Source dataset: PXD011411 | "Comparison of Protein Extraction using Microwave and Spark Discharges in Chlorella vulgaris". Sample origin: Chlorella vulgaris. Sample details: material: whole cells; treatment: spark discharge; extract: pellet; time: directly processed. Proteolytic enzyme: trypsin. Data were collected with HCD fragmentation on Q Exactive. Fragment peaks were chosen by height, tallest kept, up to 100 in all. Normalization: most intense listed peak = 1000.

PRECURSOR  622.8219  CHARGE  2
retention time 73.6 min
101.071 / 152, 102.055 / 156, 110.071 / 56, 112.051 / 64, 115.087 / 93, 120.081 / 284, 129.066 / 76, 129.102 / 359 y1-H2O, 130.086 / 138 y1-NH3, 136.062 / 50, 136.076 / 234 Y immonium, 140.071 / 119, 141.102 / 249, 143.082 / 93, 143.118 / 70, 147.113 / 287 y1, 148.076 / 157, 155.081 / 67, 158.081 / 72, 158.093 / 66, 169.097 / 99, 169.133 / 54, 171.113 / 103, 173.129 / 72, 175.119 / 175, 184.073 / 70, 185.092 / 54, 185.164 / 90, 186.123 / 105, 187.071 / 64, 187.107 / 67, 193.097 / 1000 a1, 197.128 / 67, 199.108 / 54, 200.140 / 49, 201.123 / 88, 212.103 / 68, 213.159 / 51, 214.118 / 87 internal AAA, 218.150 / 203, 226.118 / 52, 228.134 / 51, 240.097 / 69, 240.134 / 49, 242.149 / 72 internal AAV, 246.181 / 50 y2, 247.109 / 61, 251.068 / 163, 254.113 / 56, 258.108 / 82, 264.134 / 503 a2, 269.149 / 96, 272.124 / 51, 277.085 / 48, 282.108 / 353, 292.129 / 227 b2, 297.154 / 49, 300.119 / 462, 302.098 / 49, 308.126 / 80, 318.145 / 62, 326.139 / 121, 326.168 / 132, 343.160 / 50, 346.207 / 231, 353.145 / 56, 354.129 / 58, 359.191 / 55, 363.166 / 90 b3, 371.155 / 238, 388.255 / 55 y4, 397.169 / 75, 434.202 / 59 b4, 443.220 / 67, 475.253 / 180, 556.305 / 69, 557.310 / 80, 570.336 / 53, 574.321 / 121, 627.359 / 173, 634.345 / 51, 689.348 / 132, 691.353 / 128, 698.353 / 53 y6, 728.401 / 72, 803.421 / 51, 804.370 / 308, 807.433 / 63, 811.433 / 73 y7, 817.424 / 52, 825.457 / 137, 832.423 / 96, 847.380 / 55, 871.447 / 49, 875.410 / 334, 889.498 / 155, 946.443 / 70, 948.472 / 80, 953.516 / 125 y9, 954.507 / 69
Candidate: (cam)-YAAALYM(ox)AAVK
Reliability: favoured, 70%
Also possible: anything else (outside chance, 30%)